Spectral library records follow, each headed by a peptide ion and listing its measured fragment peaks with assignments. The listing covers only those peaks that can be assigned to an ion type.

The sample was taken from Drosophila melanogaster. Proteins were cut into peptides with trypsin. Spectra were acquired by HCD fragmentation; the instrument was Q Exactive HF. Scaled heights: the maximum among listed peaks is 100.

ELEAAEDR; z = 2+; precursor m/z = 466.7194
84.045, 31 <imm(E-H2O)>
86.097, 39 <imm(L/I)>
102.055, 87 <a1>
158.092, 4 <y1-NH3>
175.119, 58 <y1>
183.077, 4 <internal EA-H2O>
201.087, 18 <internal EA>
215.139, 100 <a2>
225.123, 44 <b2-H2O>
243.134, 18 <b2>
245.615, 3 <y4²⁺>
272.126, 3 <y5-H2O²⁺>
273.118, 8 <y2-NH3>
290.146, 48 <y2>
354.166, 34 <b3-H2O>
401.179, 5 <y3-H2O>
402.163, 3 <y3-NH3>
419.188, 44 <y3>
425.200, 5 <b4-H2O>
490.226, 71 <y4>
544.241, 3 <y5-NH3>
561.263, 99 <y5>
672.291, 24 <y6-H2O>
690.307, 52 <y6>
Estimated probability: 99%

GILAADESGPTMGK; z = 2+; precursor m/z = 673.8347
129.102, 14 <y1-H2O>
130.086, 4 <y1-NH3>
143.082, 4 <internal AA>
143.118, 100 <a2>
147.113, 9 <y1>
157.134, 25 <internal LA-CO>
171.113, 62 <b2>
185.128, 33 <internal LA>
186.125, 3 <y2-H2O>
187.071, 3 <internal AD>
204.134, 34 <y2>
256.164, 6 <internal LAA>
258.109, 3 <internal AAD>
284.197, 97 <b3>
327.239, 5 <a4>
335.173, 23 <y3>
355.232, 18 <b4>
371.189, 4 <internal LAAD>
398.278, 8 <a5>
426.272, 3 <b5>
515.266, 5 <y5-H2O>
533.274, 31 <y5>
590.297, 42 <y6>
664.828, 3 <precursor-H2O²⁺>
677.328, 57 <y7>
788.359, 15 <y8-H2O>
806.370, 38 <y8>
903.390, 3 <y9-H2O>
921.397, 74 <y9>
974.427, 5 <y10-H2O>
992.437, 98 <y10>
1045.454, 5 <y11-H2O>
1063.473, 81 <y11>
1176.556, 18 <y12>
Estimated probability: 99%